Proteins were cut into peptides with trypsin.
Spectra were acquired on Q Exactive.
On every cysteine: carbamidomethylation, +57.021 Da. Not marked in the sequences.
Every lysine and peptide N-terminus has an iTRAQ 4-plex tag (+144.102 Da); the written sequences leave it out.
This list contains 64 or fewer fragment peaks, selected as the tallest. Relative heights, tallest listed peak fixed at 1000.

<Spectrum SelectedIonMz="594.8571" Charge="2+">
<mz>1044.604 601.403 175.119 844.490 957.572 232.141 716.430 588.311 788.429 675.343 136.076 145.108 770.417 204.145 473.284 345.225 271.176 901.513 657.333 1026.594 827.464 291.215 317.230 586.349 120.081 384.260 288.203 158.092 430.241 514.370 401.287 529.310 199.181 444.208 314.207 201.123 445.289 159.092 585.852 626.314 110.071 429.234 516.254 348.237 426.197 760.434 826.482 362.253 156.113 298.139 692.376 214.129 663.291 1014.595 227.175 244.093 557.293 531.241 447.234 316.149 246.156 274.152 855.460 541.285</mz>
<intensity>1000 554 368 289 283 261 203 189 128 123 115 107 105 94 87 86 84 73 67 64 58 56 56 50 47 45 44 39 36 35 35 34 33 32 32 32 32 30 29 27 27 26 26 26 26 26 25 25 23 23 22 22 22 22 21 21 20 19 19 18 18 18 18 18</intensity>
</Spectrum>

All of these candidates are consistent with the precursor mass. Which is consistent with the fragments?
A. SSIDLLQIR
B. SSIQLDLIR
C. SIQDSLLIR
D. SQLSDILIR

SIQDSLLIR, listed as C. b and y ion matches: 6 for A, 8 for B, 16 for C and 12 for D.

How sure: 99%
Peak identities: 145.108 [intact tag], 158.092 [y1-NH3+], 175.119 [y1+], 199.181 [int(LL-CO)], 201.123 [int(SL)], 204.145 [a1+], 227.175 [int(LL)], 232.141 [b1+], 244.093 [int(QD)], 271.176 [y2-NH3+], 288.203 [y2+], 298.139 [int(DSL-H2O)], 314.207 [int(SLL)], 316.149 [int(DSL)], 317.230 [a2+], 345.225 [b2+], 384.260 [y3-NH3+], 401.287 [y3+], 429.234 [int(DSLL)], 444.208 [int(IQDS)], 445.289 [a3+], 473.284 [b3+], 514.370 [y4+], 585.852 [precursor-H2O++], 586.349 [precursor-NH3++], 588.311 [b4+], 601.403 [y5+], 657.333 [b5-H2O+], 675.343 [b5+], 716.430 [y6+], 760.434 [a6+], 770.417 [b6-H2O+], 788.429 [b6+], 826.482 [y7-H2O+], 827.464 [y7-NH3+], 844.490 [y7+], 901.513 [b7+], 957.572 [y8+], 1014.595 [b8+]